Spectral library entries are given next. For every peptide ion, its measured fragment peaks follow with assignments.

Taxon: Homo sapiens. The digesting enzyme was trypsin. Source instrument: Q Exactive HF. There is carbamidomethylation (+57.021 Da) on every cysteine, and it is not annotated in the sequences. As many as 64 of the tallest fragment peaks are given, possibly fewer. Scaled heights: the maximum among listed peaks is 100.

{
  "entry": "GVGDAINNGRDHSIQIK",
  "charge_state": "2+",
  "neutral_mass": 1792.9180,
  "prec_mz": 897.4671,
  "mz_values": [129.102, 130.086, 147.113, 157.097, 175.119, 242.151, 244.093, 260.197, 329.146, 329.185, 370.245, 371.229, 372.186, 388.256, 400.183, 485.273, 501.340, 513.267, 588.373, 589.789, 603.793, 624.791, 633.306, 638.295, 641.337, 647.302, 680.837, 689.839, 694.838, 697.879, 703.844, 712.357, 724.888, 725.432, 733.398, 753.876, 758.869, 759.362, 767.873, 810.417, 815.905, 819.422, 824.414, 833.421, 865.415, 879.952, 888.463, 888.957, 954.481, 1022.477, 1053.586, 1069.504, 1135.564, 1167.625, 1178.573, 1206.567, 1250.590, 1264.640, 1281.668, 1293.600, 1378.685, 1394.754, 1406.681, 1534.744],
  "intensity_values": [29.8, 5.4, 12.8, 9.7, 4.8, 8.2, 6.3, 16.2, 7.0, 4.6, 15.9, 19.3, 7.6, 20.0, 13.5, 7.2, 9.8, 5.3, 13.0, 7.3, 18.3, 7.5, 6.1, 16.6, 6.4, 37.7, 6.4, 20.4, 18.0, 5.4, 23.7, 14.9, 5.3, 19.9, 34.8, 14.4, 14.7, 18.5, 100.0, 11.2, 6.4, 12.7, 29.5, 5.2, 7.3, 9.2, 31.8, 50.3, 5.0, 8.1, 8.8, 30.2, 5.1, 8.7, 5.0, 18.7, 5.5, 9.0, 28.3, 12.3, 23.5, 8.4, 26.3, 9.5],
  "assignment": ["a2", "y1-NH3", "y1", "b2", "", "int IQ", "int GDA", "y2", "b4", "int SIQ", "y3-H2O", "y3-NH3", "a5", "y3", "b5", "a6", "y4", "b6", "y5", "", "", "", "", "b13-H2O^2", "y11^2", "b13^2", "", "", "b14-H2O^2", "y12^2", "b14^2", "", "y13-NH3^2", "y6", "y13^2", "", "b15-H2O^2", "b15-NH3^2", "b15^2", "y15-H2O^2", "b16-NH3^2", "y15^2", "b16^2", "", "", "", "precursor-H2O^2", "precursor-NH3^2", "b10", "", "y9", "b11", "", "y10", "a12", "b12", "", "y11-NH3", "y11", "b13", "a14", "y12", "b14", "b15"]
}
Chance of being right: 0.99

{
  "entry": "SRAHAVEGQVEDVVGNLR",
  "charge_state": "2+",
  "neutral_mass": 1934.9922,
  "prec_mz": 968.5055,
  "mz_values": [110.072, 129.103, 158.093, 175.119, 209.105, 227.114, 244.141, 271.178, 315.177, 395.230, 407.214, 435.212, 452.236, 459.268, 468.737, 478.254, 494.301, 506.246, 523.278, 557.272, 558.345, 574.299, 605.320, 622.342, 640.303, 657.406, 689.840, 698.387, 734.358, 739.370, 751.386, 772.433, 783.911, 811.422, 825.403, 901.470, 904.477, 936.477, 938.989, 947.487, 950.981, 951.490, 953.503, 959.501, 959.995, 970.475, 1000.539, 1164.569, 1185.627, 1279.607, 1314.664, 1378.669, 1413.736, 1477.736, 1484.774, 1621.822, 1622.850, 1648.818, 1692.899, 1693.853, 1733.918, 1734.899, 1761.917, 1779.899],
  "intensity_values": [11.9, 10.9, 6.7, 53.2, 7.8, 20.4, 14.0, 6.8, 8.5, 16.4, 7.8, 15.7, 6.9, 8.0, 6.4, 6.8, 9.0, 14.9, 7.9, 11.8, 8.6, 6.7, 12.1, 8.1, 26.5, 100.0, 12.7, 6.5, 8.7, 6.3, 36.8, 17.1, 7.7, 9.9, 7.6, 7.8, 9.5, 8.5, 6.9, 11.7, 12.0, 17.3, 10.3, 22.9, 98.5, 9.9, 7.3, 17.5, 49.2, 88.4, 21.9, 9.9, 17.5, 11.9, 18.5, 9.6, 7.3, 8.3, 14.0, 13.8, 8.0, 6.5, 9.4, 6.5],
  "assignment": ["imm(H)", "", "y1-NH3", "y1", "int AH", "b2-NH3", "b2", "y2-NH3", "b3", "", "", "b4-NH3", "b4", "y4", "b9^2", "", "", "b5-NH3", "b5", "", "y5", "", "b6-NH3", "b6", "b12^2", "y6", "b13^2", "", "b7-NH3", "b14^2", "b7", "y7", "", "y15^2", "", "y8", "", "b9", "", "", "", "", "", "precursor-H2O^2", "precursor-NH3^2", "", "y9", "b11", "y11", "b12", "y12", "b13", "y13", "b14", "y14", "y15", "", "b16", "y16", "", "", "", "b17", ""]
}
Chance of being right: 0.99

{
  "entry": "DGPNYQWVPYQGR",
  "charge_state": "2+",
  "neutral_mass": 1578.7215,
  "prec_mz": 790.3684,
  "mz_values": [110.071, 115.087, 116.071, 120.081, 127.087, 129.102, 130.065, 136.076, 147.113, 155.082, 159.092, 167.082, 169.134, 175.119, 181.097, 182.045, 184.108, 212.103, 224.103, 232.140, 244.107, 244.164, 252.098, 269.125, 270.105, 292.130, 321.119, 339.130, 343.173, 360.199, 366.140, 367.124, 375.167, 384.152, 389.188, 432.192, 484.183, 486.199, 502.194, 503.222, 523.262, 529.200, 530.187, 547.215, 560.270, 603.289, 620.316, 658.246, 675.264, 702.358, 719.385, 844.329, 861.346, 905.463, 915.401, 943.377, 960.417, 969.472, 1015.511, 1016.499, 1033.523, 1053.456, 1196.587, 1310.625],
  "intensity_values": [9.1, 3.0, 3.9, 6.3, 2.7, 6.5, 2.8, 11.7, 2.9, 3.1, 4.1, 3.0, 2.2, 10.4, 2.5, 4.6, 3.1, 16.4, 3.9, 6.9, 2.1, 2.5, 3.5, 4.3, 2.4, 3.7, 2.6, 6.6, 2.6, 4.2, 4.3, 5.1, 6.3, 5.5, 3.1, 2.9, 3.4, 2.4, 8.4, 2.9, 3.4, 2.6, 5.0, 9.4, 3.0, 9.1, 100.0, 5.5, 2.5, 2.7, 31.3, 3.7, 2.5, 49.1, 2.4, 2.5, 2.3, 2.1, 2.9, 7.1, 34.4, 2.5, 15.1, 4.9],
  "assignment": ["", "", "", "", "int GP-CO", "", "", "imm(Y)", "", "int GP", "imm(W)", "", "", "y1", "", "", "int PN-CO", "int PN", "", "y2", "", "", "b3-H2O", "int GPN", "b3", "int YQ", "", "", "y3-NH3", "y3", "b4-H2O", "b4-NH3", "int PNY", "b4", "", "", "", "", "", "int PNYQ", "y4", "b5-H2O", "b5-NH3", "b5", "", "y5-NH3", "y5", "b6-NH3", "", "y6-NH3", "y6", "b7-NH3", "b7", "y7", "", "", "b8", "", "", "y8-NH3", "y8", "", "y9", "y10"]
}
Chance of being right: 0.99

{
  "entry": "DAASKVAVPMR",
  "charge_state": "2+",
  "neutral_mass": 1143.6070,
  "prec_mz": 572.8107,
  "mz_values": [110.071, 112.087, 115.086, 120.081, 129.102, 130.087, 136.076, 141.103, 147.077, 147.113, 155.083, 158.093, 159.077, 169.098, 169.135, 171.113, 175.119, 187.072, 197.128, 198.124, 213.087, 216.135, 226.120, 243.136, 244.167, 245.125, 257.141, 258.109, 266.150, 269.160, 285.134, 287.172, 300.121, 315.203, 327.131, 337.190, 345.141, 360.196, 386.188, 386.242, 400.745, 403.213, 444.262, 455.226, 473.231, 479.202, 479.781, 502.282, 515.301, 544.310, 550.278, 554.296, 563.811, 568.315, 616.261, 621.318, 643.349, 672.388, 696.419, 742.414, 800.483, 887.515, 958.573, 969.499],
  "intensity_values": [19.7, 4.5, 3.3, 7.0, 71.1, 3.9, 15.0, 2.8, 3.1, 6.9, 3.0, 5.0, 28.3, 2.8, 3.9, 3.5, 32.4, 47.2, 4.8, 8.0, 5.2, 29.7, 4.3, 3.1, 3.0, 4.3, 2.8, 26.3, 3.9, 3.9, 5.0, 4.5, 3.0, 3.6, 4.0, 4.3, 10.9, 3.5, 15.2, 3.8, 7.9, 30.7, 8.2, 3.0, 3.4, 3.3, 8.8, 16.7, 9.0, 6.5, 4.0, 8.6, 6.8, 2.9, 4.0, 4.1, 4.9, 100.0, 13.0, 4.1, 29.5, 35.9, 9.3, 2.8],
  "assignment": ["", "imm(R-NH3)", "", "", "", "", "", "", "", "", "", "y1-NH3", "a2", "", "int VP-CO", "int VA", "y1", "b2", "int VP", "int SK-H2O", "", "int SK", "", "", "", "", "", "b3", "", "int ASK-H2O", "", "int ASK", "", "int SKV", "b4-H2O", "", "b4", "", "y3-NH3", "int ASKV", "y7^2", "y3", "y8^2", "b5-H2O", "", "", "y9^2", "y4", "y10^2", "", "", "b6-H2O", "precursor-H2O^2", "", "", "", "b7", "y6", "", "b8", "y7", "y8", "", ""]
}
Chance of being right: 0.99

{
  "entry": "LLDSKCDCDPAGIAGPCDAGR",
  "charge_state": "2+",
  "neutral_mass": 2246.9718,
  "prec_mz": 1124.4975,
  "mz_values": [120.081, 124.945, 126.840, 129.102, 138.055, 143.082, 171.077, 175.119, 177.103, 199.181, 216.135, 227.176, 232.141, 254.114, 272.125, 284.161, 303.178, 313.153, 331.162, 342.203, 429.234, 448.218, 527.287, 537.266, 555.280, 557.335, 575.295, 645.314, 675.289, 717.361, 732.311, 766.250, 803.348, 832.388, 858.442, 881.274, 910.384, 916.432, 953.896, 973.454, 992.422, 1011.407, 1029.821, 1030.153, 1030.486, 1044.481, 1075.466, 1089.428, 1107.446, 1115.489, 1141.543, 1247.523, 1256.573, 1257.105, 1257.570, 1275.540, 1416.603, 1445.641, 1490.622, 1516.669, 1531.630, 1544.222, 1691.669, 1692.644],
  "intensity_values": [6.1, 3.5, 5.1, 18.0, 4.7, 3.7, 20.0, 8.4, 7.6, 5.8, 7.6, 5.1, 4.2, 5.9, 13.9, 3.8, 21.1, 4.9, 4.9, 6.8, 5.2, 3.5, 3.9, 4.1, 4.1, 4.5, 8.3, 6.0, 12.6, 8.3, 31.6, 8.1, 44.2, 9.5, 3.6, 5.4, 7.6, 7.0, 18.3, 19.8, 5.1, 8.9, 11.2, 12.7, 9.8, 5.1, 24.4, 4.2, 38.0, 12.0, 100.0, 6.8, 9.2, 3.7, 9.6, 4.9, 12.7, 9.8, 4.8, 6.2, 12.4, 3.6, 23.8, 12.1],
  "assignment": ["", "", "", "", "", "", "", "y1", "", "a2", "int SK", "b2", "y2", "", "", "", "y3", "int DSK-H2O", "int DSK", "b3", "b4", "", "", "", "", "b5", "", "", "y6", "b6", "y7", "", "y8", "b7", "", "", "y17^2", "y9", "y18^2", "y10", "b8", "y19^2", "", "", "", "y11", "", "b9-H2O", "b9", "precursor-H2O^2", "y12", "", "y13", "", "y13 iso1", "b11", "y14", "b13", "", "b14", "y15", "", "y16", ""]
}
Chance of being right: 0.99